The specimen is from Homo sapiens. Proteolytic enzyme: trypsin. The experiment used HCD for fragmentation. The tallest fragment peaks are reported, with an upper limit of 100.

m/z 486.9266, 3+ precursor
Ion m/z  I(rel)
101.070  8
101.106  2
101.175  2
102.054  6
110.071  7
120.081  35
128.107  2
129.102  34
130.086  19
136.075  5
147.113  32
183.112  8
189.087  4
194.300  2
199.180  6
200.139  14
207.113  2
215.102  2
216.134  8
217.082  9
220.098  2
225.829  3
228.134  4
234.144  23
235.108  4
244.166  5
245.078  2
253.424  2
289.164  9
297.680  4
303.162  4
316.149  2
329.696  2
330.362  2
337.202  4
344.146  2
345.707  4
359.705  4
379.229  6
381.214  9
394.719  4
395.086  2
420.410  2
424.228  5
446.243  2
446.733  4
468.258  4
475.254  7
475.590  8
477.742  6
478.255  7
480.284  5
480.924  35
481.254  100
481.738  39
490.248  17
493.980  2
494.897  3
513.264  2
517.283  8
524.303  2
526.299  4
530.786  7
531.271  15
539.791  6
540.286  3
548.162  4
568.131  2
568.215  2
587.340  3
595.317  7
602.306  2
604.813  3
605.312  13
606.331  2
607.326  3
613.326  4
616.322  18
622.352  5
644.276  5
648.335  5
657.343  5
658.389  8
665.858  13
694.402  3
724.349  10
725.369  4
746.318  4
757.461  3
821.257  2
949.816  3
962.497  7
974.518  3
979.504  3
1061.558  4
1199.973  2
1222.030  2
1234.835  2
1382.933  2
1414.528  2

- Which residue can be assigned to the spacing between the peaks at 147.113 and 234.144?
  Between the peaks lies a gap of 87.031, matching serine (S), for which the residue mass is 87.032.

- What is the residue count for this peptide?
  The peptide has 12 residues.

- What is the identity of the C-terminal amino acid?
  Lysine, written K.

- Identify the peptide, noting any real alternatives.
  QVTRHLEDVFSK (99%)

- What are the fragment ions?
  a1 at 101.07 | imm K at 101.11 | imm E at 102.05 | imm H at 110.07 | imm F at 120.08 | y1-H2O at 129.10 | y1-NH3 at 130.09 | y1 at 147.11 | a2 at 200.14 | int FS-CO at 207.11 | int DV at 215.10 | y2-H2O at 216.13 | int ED-CO at 217.08 | b2 at 228.13 | y2 at 234.14 | int FS at 235.11 | int ED at 245.08 | b5-NH3++ at 303.16 | int EDV at 344.15 | b6-NH3++ at 359.71 | y3 at 381.21 | b7-NH3++ at 424.23 | b4-NH3 at 468.26 | y4 at 480.28 | prec-H2O+++ at 480.92 | prec-NH3+++ at 481.25 | b8-NH3++ at 481.74 | b8++ at 490.25 | b9-H2O++ at 530.79 | b9-NH3++ at 531.27 | b9++ at 539.79 | y5 at 595.32 | b10-NH3++ at 604.81 | b5-NH3 at 605.31 | y10-H2O++ at 607.33 | b10++ at 613.33 | y10++ at 616.32 | b5 at 622.35 | b11-NH3++ at 648.34 | y11-NH3++ at 657.34 | y11++ at 665.86 | y6 at 724.35 | b8 at 979.50 | b9-NH3 at 1061.56

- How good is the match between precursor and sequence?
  -3.2 ppm, based on a calculated m/z of 486.9282.

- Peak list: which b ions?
  b2, b5, b8, b9 and b10.